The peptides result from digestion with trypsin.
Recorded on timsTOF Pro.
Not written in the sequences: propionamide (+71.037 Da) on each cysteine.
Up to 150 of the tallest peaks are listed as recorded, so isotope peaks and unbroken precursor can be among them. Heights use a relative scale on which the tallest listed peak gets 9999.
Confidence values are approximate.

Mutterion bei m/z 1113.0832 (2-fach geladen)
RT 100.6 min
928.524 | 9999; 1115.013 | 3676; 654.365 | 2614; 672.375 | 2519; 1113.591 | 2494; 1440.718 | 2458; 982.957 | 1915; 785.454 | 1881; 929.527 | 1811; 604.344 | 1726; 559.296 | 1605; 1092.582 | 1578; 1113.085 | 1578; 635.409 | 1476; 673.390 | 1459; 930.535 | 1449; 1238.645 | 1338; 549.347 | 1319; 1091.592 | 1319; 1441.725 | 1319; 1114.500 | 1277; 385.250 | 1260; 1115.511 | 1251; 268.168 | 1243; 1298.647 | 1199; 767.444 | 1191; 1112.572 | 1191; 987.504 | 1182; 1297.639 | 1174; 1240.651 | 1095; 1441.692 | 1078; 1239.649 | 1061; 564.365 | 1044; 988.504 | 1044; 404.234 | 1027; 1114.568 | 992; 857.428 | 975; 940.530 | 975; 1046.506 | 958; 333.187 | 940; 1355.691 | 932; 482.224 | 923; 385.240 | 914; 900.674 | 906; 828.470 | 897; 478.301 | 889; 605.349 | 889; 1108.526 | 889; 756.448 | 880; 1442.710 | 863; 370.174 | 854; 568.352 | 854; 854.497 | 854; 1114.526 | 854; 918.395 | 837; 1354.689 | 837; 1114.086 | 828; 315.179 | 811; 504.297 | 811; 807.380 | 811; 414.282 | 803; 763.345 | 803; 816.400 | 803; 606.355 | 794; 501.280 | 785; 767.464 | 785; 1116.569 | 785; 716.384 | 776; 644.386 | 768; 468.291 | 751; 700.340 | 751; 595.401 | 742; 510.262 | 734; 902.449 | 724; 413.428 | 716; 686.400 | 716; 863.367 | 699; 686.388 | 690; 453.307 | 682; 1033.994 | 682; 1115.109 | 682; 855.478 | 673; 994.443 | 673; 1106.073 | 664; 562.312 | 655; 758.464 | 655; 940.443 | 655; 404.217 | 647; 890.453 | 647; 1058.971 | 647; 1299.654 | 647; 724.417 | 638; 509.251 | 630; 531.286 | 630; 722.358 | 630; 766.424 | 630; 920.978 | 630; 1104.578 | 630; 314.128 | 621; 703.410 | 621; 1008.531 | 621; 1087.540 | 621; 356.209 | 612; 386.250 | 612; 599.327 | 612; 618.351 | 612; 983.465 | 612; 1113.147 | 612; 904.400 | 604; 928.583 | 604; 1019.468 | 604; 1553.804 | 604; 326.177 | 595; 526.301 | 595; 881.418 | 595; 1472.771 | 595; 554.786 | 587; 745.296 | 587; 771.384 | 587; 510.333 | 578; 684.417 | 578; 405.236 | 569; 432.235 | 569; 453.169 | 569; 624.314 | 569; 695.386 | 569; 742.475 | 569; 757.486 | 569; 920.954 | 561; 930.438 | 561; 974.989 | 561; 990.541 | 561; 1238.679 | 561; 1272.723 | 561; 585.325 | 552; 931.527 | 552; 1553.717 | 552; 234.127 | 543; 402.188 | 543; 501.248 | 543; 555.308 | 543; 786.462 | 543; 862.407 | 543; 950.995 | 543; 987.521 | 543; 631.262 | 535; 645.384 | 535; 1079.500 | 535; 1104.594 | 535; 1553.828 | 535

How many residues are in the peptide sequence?
Number of residues: 20.

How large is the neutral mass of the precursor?
A neutral mass of 2224.152 Da follows from (m/z − 1.00728) × 2.

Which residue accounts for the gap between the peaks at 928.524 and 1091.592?
A residue mass of 163.063, that of tyrosine (Y), matches the observed gap of 163.068.

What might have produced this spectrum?
ATLVCLISDFYPGAVTVAWK [confident]

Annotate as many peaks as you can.
b3-H2O at 268.168; y2-H2O at 315.179; y2 at 333.187; b4 at 385.240; y3 at 404.234; y3 13C at 405.236; b5 at 559.296; y5 at 604.344; y5 13C at 605.349; b6-H2O at 654.365; b6 at 672.375; y6-NH3 at 686.388; y6 at 703.410; y7-H2O at 756.448; b7-H2O at 767.444; b7 at 785.454; b7 13C at 786.462; b8-H2O at 854.497; y16 2+ at 920.978; y9 at 928.524; y9 13C at 929.527; y9 13C2 at 930.535; b9 at 987.504; b9 13C at 988.504; y10 at 1091.592; precursor-NH3 2+ at 1104.578; precursor 2+ at 1113.085; precursor 2+ 13C at 1113.591; precursor 2+ 13C2 at 1114.086; b10-H2O at 1116.569; y11 at 1238.645; y11 13C at 1239.649; y11 13C2 at 1240.651; b11 at 1297.639; b11 13C at 1298.647; b11 13C2 at 1299.654; y13 at 1440.718; y13 13C at 1441.725; y14 at 1553.804

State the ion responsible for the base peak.
m/z: 928.524 | Ion: y9 | Description: the last 9 residues (PGAVTVAWK), charge 1+

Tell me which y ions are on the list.
y2, y3, y5, y6, y9, y10, y11, y13, y14 and y16.